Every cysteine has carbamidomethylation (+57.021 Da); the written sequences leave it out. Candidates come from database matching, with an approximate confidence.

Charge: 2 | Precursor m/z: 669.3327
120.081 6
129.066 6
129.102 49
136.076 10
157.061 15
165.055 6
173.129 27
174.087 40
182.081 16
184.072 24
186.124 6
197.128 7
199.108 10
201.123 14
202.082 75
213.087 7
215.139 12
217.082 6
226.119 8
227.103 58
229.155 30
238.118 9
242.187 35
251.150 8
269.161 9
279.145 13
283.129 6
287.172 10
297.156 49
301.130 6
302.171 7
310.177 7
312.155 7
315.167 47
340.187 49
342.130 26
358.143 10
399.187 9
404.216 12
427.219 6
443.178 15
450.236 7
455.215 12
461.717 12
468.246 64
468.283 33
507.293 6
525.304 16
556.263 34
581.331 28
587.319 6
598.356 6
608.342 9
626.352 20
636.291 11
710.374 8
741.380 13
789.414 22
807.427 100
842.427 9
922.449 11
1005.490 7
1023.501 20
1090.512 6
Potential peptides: {"NSITDPELKGTY": "99%"}
PTMs: none; Elemental formula: C58H92N14O22; Theoretical neutral mass: 1336.6511 Da; Source protein: Probable arginine kinase ZC434.8 (ZC434.8, Q27535); Organism: Caenorhabditis elegans; Observed mass: 1336.651 Da
Interpreted peaks:
136.08 immonium Y
173.13 int. SI-CO
174.09 a2
182.08 y1
184.07 b2-H2O
186.12 int. KG
197.13 int. IT-H2O
199.11 int. PE-CO
201.12 int. SI
202.08 b2
213.09 int. DP
215.14 int. IT
217.08 int. TD
227.10 int. PE
242.19 int. LK
283.13 y2
287.17 a3
297.16 b3-H2O
302.17 int. SIT
315.17 b3
340.19 int. PEL
342.13 int. DPE
399.19 b4-NH3
404.22 y7++
427.22 int. ITDP
443.18 int. TDPE
450.24 y4-H2O
455.22 int. DPEL
468.25 y4
468.28 int. PELK
525.30 int. PELKG
581.33 y5
626.35 int. PELKGT
710.37 y6
789.41 y7-H2O
807.43 y7
922.45 y8
1005.49 y9-H2O
1023.50 y9

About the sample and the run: The origin of the sample is Caenorhabditis elegans. Sample details: strain: syp-4::ha(ie29); gfp::cosa-1(meIs8); genotype: HA-tagged SYP-4, GFP-tagged COSA-1; material: meiotic nuclei from germline; time: young adult (48 hours after L1); medium: peptone-enriched nematode growth medium with E. coli OP50; treatment: bait: anti-HA antibody (SYP-4::HA); extract: anti-HA immunoprecipitation, in-gel digestion. enzyme=chymotrypsin.